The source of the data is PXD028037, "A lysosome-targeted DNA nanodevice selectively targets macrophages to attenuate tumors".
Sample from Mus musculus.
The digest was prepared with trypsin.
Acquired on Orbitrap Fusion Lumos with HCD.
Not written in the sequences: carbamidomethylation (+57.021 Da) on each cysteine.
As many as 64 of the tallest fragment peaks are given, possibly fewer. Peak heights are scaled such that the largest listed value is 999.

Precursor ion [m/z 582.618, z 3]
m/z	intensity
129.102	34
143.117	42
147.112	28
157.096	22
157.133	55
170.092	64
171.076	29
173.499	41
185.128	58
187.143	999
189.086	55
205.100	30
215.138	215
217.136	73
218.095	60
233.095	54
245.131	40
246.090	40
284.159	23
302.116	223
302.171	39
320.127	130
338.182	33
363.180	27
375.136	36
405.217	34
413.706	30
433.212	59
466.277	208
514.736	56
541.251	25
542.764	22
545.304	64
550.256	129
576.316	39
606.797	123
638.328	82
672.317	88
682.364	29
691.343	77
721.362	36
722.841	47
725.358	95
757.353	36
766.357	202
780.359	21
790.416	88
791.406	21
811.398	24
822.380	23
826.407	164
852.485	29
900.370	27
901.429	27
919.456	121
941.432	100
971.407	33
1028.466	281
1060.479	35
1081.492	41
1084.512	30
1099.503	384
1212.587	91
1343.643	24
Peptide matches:
1. TLSTMIASDTSGDYRK: 0.99
PTMs: none
Theoretical neutral mass: 1744.8302 Da
Cleavages seen: 12 of 15
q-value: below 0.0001
Source protein: Annexin A7 (Anxa7, Q07076)
Location: 440-455
Protein's organism: Mus musculus
Residues the ladder does not order: T1-L2, G12-D13, Y14-R15
Peak labels: y1-H2O at 129.102; y1 at 147.112; internal-IA-CO at 157.133; internal-ST-H2O at 171.076; internal-IA at 185.128; a2 at 187.143; internal-ST at 189.086; internal-TM-CO at 205.100; b2 at 215.138; internal-MI-CO at 217.136; internal-TM at 233.095; internal-MI at 245.131; b3-H2O at 284.159; internal-STM-H2O at 302.116; b3 at 302.171; internal-STM at 320.127; y6++ at 363.180; y7++ at 413.706; internal-LSTM at 433.212; y3 at 466.277; y9++ at 514.736; y10-H2O++ at 541.251; y10++ at 550.256; y11++ at 606.797; y5 at 638.328; y12++ at 672.317; y13++ at 722.841; y6 at 725.358; y14-H2O++ at 757.353; y14++ at 766.357; y7 at 826.407; y8 at 941.432; y9 at 1028.466; y10-H2O at 1081.492; y10 at 1099.503; y11 at 1212.587
Likely interfering peptide: NMEVDVQAMK/2 at m/z 582.77, with b2 at 246.090; b3 at 375.136; y5 at 576.316; y6 at 691.343; y7 at 790.416; y8 at 919.456